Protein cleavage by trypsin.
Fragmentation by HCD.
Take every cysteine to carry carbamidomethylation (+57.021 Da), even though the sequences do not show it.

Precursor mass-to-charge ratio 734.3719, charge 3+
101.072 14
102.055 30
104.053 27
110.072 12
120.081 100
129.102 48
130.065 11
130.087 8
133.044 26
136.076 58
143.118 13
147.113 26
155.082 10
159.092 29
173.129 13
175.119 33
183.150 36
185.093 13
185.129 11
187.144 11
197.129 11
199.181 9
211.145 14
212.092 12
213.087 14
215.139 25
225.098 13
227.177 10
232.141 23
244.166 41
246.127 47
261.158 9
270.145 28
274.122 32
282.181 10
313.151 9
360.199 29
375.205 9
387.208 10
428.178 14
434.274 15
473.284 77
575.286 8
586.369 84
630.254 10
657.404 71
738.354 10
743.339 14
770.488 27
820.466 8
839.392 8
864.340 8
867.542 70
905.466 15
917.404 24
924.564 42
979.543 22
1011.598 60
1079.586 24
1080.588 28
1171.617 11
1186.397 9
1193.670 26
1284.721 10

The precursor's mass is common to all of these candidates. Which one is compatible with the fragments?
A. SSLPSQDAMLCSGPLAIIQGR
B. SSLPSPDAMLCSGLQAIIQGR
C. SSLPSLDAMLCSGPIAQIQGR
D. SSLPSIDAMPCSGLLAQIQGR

Choice A (SSLPSQDAMLCSGPLAIIQGR). The matched b and y ions number 14 for A, 6 for B, 4 for C and 4 for D.

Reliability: 99%
Marked peaks:
101.072 → immonium Q
104.053 → immonium M
133.044 → immonium C(cam)
175.119 → y1
232.141 → y2
270.145 → b3-H2O
282.181 → int PLA
313.151 → int PSQ
360.199 → y3
428.178 → int PSQD
434.274 → y8++
473.284 → y4
586.369 → y5
630.254 → int PSQDAM
657.404 → y6
770.488 → y7
867.542 → y8
917.404 → b9
924.564 → y9
1011.598 → y10
1171.617 → y11
1284.721 → y12